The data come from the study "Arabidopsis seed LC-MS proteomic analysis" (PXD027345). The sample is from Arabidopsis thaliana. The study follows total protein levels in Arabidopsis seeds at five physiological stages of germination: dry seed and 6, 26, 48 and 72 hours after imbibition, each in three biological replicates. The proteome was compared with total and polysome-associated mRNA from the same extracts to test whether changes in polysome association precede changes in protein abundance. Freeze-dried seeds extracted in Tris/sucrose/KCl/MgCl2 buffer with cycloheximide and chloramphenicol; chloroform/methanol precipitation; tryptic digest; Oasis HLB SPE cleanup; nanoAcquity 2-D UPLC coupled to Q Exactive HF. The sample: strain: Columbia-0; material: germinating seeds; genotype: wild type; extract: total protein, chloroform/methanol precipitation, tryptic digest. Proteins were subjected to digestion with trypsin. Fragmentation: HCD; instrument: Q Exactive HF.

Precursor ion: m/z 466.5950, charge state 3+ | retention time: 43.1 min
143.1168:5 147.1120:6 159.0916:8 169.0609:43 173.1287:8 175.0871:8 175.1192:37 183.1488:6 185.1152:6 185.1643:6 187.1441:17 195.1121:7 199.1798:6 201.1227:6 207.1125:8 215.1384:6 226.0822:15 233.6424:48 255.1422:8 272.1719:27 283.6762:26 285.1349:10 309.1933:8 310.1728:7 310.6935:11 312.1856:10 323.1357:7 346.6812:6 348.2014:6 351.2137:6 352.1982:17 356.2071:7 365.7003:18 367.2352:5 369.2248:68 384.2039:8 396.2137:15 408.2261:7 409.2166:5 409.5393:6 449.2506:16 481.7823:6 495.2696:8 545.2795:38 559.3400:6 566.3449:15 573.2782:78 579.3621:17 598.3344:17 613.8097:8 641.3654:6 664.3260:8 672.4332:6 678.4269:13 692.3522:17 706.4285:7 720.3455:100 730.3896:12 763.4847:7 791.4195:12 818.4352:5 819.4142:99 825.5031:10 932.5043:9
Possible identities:
* AN[Ammonia-loss]GPLHFVIPPPR [0.70]
* none of these [0.30]
Measured neutral mass: 1396.763 Da
Peak labels:
b7 720.3455
b8 819.4142
b6 573.2782
y3 369.2248
y4^2+ 233.6424
b2 169.0609
a6 545.2795
y1 175.1192
y2 272.1719
y3-17 352.1982
y5 579.3621
a7 692.3522
y4-17 449.2506
b3 226.0822
y6 678.4269
a8 791.4195
internal HF 285.1349
y7 825.5031
b9 932.5043
internal PLHF 495.2696
internal HFV 384.2039
y2-17 255.1422
internal PP 195.1121
b4 323.1357
y3-18 351.2137
internal PLH 348.2014
y8^2+ 481.7823
y3^2+ 185.1152